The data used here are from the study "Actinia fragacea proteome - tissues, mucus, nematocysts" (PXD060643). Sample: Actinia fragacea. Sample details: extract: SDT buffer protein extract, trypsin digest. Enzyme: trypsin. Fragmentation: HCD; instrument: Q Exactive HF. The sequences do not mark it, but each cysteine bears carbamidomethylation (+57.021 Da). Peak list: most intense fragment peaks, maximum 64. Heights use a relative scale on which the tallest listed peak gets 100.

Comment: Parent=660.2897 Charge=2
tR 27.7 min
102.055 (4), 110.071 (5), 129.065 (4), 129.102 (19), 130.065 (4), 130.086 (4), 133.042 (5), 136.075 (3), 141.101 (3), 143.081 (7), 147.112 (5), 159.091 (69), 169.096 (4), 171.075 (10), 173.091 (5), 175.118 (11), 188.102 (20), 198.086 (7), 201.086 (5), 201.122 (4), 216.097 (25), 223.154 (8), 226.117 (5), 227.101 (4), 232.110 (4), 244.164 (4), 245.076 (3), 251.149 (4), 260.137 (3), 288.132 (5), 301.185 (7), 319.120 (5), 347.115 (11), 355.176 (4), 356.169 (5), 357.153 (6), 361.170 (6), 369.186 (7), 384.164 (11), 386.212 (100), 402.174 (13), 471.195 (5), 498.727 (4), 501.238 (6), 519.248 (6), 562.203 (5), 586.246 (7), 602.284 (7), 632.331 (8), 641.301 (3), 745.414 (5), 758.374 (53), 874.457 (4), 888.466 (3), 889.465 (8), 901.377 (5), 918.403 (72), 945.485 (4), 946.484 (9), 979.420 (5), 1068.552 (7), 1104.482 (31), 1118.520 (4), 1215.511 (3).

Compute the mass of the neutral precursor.
With 1.00728 as the proton mass, (m/z − 1.00728) × 2 = 1318.565 Da.

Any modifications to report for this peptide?
No.

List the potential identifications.
NTWCVGTDPNR (confidence 0.99)

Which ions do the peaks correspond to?
immonium C(cam): 133.042
immonium W: 159.091
y1: 175.118
a2: 188.102
b2-H2O: 198.086
b2: 216.097
int(TW-CO): 260.137
int(TW): 288.132
int(WC-CO): 319.120
int(WC): 347.115
y3-NH3: 369.186
b3-H2O: 384.164
y3: 386.212
b3: 402.174
y4: 501.238
b4: 562.203
y5: 602.284
y6-H2O: 641.301
y7: 758.374
y8-NH3: 901.377
y8: 918.403
y9: 1104.482